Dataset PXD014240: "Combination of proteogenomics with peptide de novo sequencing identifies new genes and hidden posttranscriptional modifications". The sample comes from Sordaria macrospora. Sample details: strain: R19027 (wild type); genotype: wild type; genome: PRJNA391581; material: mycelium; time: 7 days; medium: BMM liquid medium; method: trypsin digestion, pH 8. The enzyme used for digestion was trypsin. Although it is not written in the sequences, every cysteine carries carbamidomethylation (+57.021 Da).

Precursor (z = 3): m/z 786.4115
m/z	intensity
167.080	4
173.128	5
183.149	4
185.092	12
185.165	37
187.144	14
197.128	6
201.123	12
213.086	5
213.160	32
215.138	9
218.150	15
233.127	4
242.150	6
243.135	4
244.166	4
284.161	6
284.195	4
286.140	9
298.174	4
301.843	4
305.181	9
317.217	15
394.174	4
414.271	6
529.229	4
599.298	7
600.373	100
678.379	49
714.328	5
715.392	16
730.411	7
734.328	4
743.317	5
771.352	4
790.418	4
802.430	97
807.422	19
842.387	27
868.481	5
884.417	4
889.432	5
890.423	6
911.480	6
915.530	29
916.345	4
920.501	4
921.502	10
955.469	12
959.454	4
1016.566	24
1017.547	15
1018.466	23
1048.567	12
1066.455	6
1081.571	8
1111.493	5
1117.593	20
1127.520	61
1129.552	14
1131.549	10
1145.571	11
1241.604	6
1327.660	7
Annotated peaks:
218.150,y2+
317.217,y3+
600.373,y6+
715.392,y7+
802.430,y8+
915.530,y9+
1016.566,y10+
1117.593,y11+
213.160,b2+
284.195,b3+
599.298,b6+
714.328,b7+
842.387,b8+
955.469,b9+
1127.520,b11+
201.123,y2-NH3+
185.165,a2+
167.080,internal PS-H2O
185.092,internal PS
187.144,internal IT-CO
197.128,internal IT-H2O
213.086,internal DP
215.138,internal IT
242.150,internal QL
284.161,internal PSV
286.140,internal LGD
Putative peptide: IVAGEEDQLGDITTLSDPSVVAK (confident, 99%)
Elemental formula: C101H169N25O39; Precursor error: +5.0 ppm; Backbone bonds with an ion: 15 of 22; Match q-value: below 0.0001; Protein match: Acetyl-coenzyme A synthetase (SMACR_04207, A0A8S8ZCQ0); Protein positions: 635-657; Observed mass: 2356.213 Da